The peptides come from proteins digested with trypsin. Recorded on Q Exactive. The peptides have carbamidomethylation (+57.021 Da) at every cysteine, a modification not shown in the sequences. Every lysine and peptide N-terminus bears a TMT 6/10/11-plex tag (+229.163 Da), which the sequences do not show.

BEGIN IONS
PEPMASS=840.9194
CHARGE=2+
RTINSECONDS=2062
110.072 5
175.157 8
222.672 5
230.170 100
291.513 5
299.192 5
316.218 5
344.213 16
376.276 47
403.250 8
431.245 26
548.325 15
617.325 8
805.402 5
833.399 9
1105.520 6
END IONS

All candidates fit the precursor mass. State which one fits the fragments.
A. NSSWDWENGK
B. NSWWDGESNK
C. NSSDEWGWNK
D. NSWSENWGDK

The answer is D, NSWSENWGDK. For the b and y ions, the match counts are 3 for A, 4 for B, 3 for C and 6 for D.

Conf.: 99%
Marked peaks: 230.170 whole tag, 316.218 a1, 344.213 b1, 376.276 y1, 403.250 a2, 431.245 b2, 548.325 y3, 617.325 b3, 805.402 a5, 833.399 b5